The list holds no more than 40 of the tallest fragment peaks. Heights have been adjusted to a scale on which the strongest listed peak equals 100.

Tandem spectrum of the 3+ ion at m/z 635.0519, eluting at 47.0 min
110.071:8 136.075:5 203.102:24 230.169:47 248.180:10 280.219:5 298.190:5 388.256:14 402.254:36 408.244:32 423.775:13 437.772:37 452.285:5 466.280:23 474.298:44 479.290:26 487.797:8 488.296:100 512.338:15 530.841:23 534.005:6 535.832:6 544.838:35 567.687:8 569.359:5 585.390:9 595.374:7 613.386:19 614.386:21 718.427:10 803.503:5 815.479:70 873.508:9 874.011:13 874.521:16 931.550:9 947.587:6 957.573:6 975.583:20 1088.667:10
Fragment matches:
b5²⁺	488.296
y6	815.479
whole tag	230.169
b4²⁺	437.772
b3²⁺	402.254
b6²⁺	544.838
y6²⁺	408.244
b5-H2O²⁺	479.290
y2	203.102
b5	975.583
internal PGK[+229.1629]T	613.386
internal PGK[+229.1629]	512.338
b6	1088.667
y5	718.427
b6-H2O²⁺	535.832
a5	947.587
b5-H2O	957.573
b3	803.503
Potential peptides:
  [+229.1629]-K[+229.1629]SEATIPGK[+229.1629]TPS	99%
Molecular formula: C76[13C]12H150N17[15N]3O25
Bonds covered: 6 of 11
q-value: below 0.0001
Species: Mus musculus
Residues the ladder does not order: K1-E3, G8-T10, P11-S12

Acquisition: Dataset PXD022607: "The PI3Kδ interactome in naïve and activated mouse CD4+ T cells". The sample originates from Mus musculus. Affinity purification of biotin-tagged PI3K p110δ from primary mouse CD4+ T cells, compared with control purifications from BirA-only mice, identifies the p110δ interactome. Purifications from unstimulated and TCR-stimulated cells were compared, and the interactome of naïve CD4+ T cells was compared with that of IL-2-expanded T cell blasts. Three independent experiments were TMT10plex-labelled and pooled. Protein digestion was performed with trypsin. How were the spectra acquired? On Q Exactive Plus, using HCD.